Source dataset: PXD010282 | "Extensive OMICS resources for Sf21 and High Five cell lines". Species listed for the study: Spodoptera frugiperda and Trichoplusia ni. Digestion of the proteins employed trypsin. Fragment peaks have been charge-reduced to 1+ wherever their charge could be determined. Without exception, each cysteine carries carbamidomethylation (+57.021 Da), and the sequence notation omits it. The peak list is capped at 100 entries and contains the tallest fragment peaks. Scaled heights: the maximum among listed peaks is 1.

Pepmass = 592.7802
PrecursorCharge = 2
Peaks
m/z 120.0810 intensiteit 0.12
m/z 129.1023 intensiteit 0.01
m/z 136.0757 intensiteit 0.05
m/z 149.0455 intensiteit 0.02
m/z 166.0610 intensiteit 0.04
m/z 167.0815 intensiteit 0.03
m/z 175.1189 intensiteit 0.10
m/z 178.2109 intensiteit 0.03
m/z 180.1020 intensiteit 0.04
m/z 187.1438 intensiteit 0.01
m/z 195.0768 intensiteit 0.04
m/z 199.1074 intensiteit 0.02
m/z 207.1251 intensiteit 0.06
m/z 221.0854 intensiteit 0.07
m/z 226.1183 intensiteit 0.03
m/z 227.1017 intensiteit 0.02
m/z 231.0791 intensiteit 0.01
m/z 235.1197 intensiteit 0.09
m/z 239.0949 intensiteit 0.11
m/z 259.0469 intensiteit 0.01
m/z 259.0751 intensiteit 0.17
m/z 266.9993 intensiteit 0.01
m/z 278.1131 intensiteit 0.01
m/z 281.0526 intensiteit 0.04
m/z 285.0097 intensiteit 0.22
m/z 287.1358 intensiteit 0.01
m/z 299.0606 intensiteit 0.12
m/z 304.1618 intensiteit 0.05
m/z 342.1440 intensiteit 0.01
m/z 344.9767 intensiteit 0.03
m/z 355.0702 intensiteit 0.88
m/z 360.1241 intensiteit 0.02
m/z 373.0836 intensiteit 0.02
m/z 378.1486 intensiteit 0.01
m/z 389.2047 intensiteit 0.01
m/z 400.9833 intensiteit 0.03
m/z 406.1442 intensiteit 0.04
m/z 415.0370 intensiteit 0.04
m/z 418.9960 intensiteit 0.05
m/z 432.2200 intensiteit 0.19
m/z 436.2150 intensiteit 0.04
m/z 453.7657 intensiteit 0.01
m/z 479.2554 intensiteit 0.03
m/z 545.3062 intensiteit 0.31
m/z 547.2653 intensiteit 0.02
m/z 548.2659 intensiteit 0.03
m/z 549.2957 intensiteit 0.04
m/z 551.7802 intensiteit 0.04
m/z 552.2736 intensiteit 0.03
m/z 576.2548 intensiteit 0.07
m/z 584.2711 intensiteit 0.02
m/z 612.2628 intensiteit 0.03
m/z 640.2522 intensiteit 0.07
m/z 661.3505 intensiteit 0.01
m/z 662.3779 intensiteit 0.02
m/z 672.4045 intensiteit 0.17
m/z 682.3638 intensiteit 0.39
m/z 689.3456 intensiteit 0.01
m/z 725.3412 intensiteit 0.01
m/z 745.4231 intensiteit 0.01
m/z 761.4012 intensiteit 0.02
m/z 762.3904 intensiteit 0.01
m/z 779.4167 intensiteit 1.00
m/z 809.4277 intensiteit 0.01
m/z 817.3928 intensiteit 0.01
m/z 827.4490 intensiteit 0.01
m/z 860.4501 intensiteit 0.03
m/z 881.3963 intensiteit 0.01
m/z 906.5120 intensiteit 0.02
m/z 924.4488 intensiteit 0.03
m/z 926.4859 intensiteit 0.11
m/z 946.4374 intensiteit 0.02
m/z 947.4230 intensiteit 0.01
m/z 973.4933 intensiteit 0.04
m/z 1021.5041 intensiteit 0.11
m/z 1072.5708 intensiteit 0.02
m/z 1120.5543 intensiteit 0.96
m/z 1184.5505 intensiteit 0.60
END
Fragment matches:
120.08,Imm-F
175.12,y1
195.08,b2-CH4SO
231.08,a2
259.08,b2
287.14,y2-NH3
304.16,y2
342.14,b3-CH4SO
378.15,a3
406.14,b3
432.22,y3
545.31,y4
576.25,b5-CH4SO
584.27,parent-NH3++
612.26,a5
640.25,b5
682.36,y5
689.35,b6-CH4SO
761.40,y6-H2O
762.39,y6-NH3
779.42,y6
881.40,b7
926.49,y7
946.44,b8-CH4SO
1184.55,parent
What it could be:
  [-17.0265]-QM[+15.9949]FPHLQER [0.99]
Monoisotopic mass: 1183.5444 Da
Share of listed intensity explained: 47%
Bonds covered: 7 of 8